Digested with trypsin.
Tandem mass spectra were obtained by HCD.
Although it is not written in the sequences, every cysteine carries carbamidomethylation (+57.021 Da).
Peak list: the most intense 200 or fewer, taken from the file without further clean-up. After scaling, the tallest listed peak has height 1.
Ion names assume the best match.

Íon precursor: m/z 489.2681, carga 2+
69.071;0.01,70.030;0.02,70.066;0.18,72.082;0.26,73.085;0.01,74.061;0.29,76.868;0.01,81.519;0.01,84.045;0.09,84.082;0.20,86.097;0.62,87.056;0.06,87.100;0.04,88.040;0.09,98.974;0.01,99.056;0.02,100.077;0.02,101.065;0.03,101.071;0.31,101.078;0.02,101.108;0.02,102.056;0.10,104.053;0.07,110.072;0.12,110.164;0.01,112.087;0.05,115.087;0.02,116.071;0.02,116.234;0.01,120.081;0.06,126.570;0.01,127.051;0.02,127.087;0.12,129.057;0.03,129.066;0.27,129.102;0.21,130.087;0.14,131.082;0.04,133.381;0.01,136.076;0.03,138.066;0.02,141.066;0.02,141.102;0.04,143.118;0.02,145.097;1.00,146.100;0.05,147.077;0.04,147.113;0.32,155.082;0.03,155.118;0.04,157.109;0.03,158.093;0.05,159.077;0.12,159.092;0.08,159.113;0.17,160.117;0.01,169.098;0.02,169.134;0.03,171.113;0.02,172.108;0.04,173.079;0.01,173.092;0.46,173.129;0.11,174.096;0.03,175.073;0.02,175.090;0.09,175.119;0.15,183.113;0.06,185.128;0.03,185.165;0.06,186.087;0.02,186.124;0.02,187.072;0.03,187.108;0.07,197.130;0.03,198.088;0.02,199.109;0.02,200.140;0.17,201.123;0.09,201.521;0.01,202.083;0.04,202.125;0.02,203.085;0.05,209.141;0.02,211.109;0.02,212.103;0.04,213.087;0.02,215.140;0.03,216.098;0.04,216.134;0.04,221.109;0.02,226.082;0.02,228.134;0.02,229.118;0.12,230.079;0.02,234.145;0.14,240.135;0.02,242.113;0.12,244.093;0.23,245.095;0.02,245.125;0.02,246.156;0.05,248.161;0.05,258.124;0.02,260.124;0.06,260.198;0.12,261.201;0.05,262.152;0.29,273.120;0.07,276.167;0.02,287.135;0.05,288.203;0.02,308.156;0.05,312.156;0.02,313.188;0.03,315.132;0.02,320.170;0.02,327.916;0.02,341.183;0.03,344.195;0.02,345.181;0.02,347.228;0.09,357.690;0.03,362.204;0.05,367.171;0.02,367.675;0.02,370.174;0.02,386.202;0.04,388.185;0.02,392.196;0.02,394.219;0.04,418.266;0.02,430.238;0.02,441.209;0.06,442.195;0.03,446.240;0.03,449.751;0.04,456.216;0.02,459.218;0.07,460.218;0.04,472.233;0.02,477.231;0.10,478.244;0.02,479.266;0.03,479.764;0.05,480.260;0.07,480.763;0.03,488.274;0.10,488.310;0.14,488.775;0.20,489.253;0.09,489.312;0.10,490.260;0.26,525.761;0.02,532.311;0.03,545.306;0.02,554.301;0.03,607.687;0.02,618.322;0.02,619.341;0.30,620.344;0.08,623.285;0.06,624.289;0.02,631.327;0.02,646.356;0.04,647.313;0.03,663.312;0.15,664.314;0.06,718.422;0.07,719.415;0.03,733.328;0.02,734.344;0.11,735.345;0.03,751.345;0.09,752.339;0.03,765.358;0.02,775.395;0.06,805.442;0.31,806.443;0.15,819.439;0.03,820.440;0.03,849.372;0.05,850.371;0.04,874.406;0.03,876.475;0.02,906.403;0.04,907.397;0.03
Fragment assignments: y1 +K 147.113 | y2 +S 234.145 | y3 +L 347.228 | y4 +A 418.266 | y5 +N 532.311 | y6 +S 619.341 | y8 +SV 805.442 | y9 +A 876.475 | b2 +TA 173.092 | b3 +S 260.124 | y1-H2O 129.102 | y1-NH3 130.087 | y2-H2O 216.134 | y8-H2O^2 394.219 | b2-H2O 155.082 | b3-H2O 242.113 | b4-H2O 341.183 | a1 74.061 | a2 145.097 | precursor-H2O^2 480.260 | int AS-CO 131.082 | int AS-H2O 141.066 | int NA-CO 158.093 | int AS 159.077 | int SV-CO 159.113 | int SV-H2O 169.098 | int LS-CO 173.129 | int LS-H2O 183.113 | int AL 185.128 | int NA 186.087 | int SV 187.108 | int LS 201.123 | int SN 202.083 | int SNA 273.120 | int SNAL 386.202 | int SVSN 388.185 | immonium V 72.082 | immonium K-NH3 84.082 | immonium L/I 86.097 | immonium N 87.056 | immonium K 101.108 | immonium V 13C 73.085 | immonium L/I 13C 87.100 | a2 13C 146.100 | int SV-CO 13C 160.117 | b2 13C 174.096 | int LS 13C 202.125 | precursor-H2O^2 13C 480.763 | y6 13C 620.344 | y8 13C 806.443
First choice: TASVSNALSK
Probability correct: 0.99
Monoisotopic mass: 976.5189 Da | Precursor mass error: +2.8 ppm | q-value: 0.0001 | Observed mass: 976.522 Da
Likely co-fragmented peptide: AGDAWDNTK, charge 2, m/z 489.22; its peaks: b2 129.066 | b3 244.093 | y2 248.161 | b4 315.132 | y3 362.204 | y4 477.231 | y5 663.312 | y6 734.344 | y7 849.372